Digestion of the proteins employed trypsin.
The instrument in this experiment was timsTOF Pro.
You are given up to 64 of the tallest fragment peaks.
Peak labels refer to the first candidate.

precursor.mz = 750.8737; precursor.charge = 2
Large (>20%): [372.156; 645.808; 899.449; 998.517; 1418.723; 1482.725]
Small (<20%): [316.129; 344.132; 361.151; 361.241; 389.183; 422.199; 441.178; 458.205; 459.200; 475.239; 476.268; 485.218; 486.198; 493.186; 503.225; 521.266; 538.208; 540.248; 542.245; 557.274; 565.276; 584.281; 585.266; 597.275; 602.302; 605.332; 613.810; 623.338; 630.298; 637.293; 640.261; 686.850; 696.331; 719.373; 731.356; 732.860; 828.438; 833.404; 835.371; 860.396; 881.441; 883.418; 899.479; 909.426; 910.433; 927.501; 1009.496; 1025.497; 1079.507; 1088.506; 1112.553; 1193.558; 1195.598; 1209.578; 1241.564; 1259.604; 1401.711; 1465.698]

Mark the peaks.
{"y7": 899.45, "y8": 998.52, "b3-NH3": 372.16, "y5": 623.34, "y9": 1112.55, "b5-NH3": 585.27, "b4-NH3": 486.20, "b5": 602.30, "b5-H2O": 584.28, "y7-H2O": 881.44, "y10": 1259.60, "y10-CH4SO": 1195.60, "y10++": 630.30, "y4": 476.27, "y3": 361.24, "b4": 503.23, "b3": 389.18, "b10": 1241.56, "y11++": 686.85, "b8": 1025.50, "b4-H2O": 485.22, "y5-H2O": 605.33, "int. M(+15.99)NV": 361.15, "b6-H2O": 731.36, "b7-H2O": 860.40}

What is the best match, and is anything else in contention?
QIM(+15.99)NVFEFDTIK
Confidence in the match: 99%

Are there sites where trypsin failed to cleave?
No.

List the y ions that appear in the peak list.
y3, y4, y5, y7, y8, y9, y10 and y11.

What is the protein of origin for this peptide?
Antithrombin-III (serpinc1, A0A060WIC1, Oncorhynchus mykiss), residues 161 to 172 (shared; other genes: 5).